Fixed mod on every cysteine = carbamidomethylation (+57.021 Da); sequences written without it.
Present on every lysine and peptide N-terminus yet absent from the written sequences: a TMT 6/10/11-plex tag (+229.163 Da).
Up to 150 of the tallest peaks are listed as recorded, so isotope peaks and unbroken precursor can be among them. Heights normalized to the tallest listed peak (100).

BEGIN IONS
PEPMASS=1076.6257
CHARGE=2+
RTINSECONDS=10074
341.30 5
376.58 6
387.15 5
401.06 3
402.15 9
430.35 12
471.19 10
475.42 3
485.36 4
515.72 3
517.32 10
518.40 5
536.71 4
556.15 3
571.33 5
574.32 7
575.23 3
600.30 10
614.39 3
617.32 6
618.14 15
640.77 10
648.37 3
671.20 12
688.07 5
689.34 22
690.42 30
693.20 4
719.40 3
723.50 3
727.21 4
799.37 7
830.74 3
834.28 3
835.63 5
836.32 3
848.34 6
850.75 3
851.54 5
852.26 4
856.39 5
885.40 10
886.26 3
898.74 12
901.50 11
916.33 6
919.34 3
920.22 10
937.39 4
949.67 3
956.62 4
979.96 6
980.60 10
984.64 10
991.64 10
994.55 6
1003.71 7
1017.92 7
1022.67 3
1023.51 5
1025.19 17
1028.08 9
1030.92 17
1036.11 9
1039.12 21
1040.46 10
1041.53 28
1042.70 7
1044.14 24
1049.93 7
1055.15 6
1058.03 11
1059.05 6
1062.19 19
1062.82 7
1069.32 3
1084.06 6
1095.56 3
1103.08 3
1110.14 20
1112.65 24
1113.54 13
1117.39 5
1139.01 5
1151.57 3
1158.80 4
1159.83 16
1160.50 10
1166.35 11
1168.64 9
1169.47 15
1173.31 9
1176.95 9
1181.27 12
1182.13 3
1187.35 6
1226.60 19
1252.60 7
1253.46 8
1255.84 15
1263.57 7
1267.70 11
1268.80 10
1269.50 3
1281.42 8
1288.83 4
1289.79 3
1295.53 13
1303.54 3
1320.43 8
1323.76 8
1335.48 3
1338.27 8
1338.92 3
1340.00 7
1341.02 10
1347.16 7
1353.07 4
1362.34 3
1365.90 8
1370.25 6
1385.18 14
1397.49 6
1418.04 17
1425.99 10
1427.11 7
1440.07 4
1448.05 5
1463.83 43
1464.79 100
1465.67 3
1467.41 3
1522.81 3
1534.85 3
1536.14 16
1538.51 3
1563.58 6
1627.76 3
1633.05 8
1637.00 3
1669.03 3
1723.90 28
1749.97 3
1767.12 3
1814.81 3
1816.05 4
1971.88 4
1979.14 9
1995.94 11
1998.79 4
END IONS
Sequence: SLSTAPVVQPLSIQDLVR (fairly confident)
Modified residues: only the fixed ones; Calculated mass: 2151.2466 Da; Precursor error: -4.5 ppm; Matched intensity: 17%; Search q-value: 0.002; Protein match: Brefeldin A-inhibited guanine nucleotide-exchange protein 3 (ARFGEF3, Q5TH69)
Identified fragments: y13 = 1463.83 | b9 = 1112.65 | b5 = 689.34 | b9 M+1 = 1113.54 | b2 = 430.35 | y11 = 1267.70 | b7 = 885.40 | b8 = 984.64 | y9 = 1040.46 | b4-H2O = 600.30 | y11 M+1 = 1268.80 | b3 = 517.32 | y10 = 1168.64 | a2 = 402.15 | a8 = 956.62 | y9-H2O = 1022.67 | y14 = 1534.85 | b13 = 1522.81 | b7 M+1 = 886.26 | b9-NH3 = 1095.56

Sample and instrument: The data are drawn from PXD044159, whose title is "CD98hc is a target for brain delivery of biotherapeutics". The sample was prepared from Homo sapiens. Protease: trypsin. The instrument was Orbitrap Fusion, and the fragmentation method was CID. The fragment scans are low resolution (about ±0.5 m/z).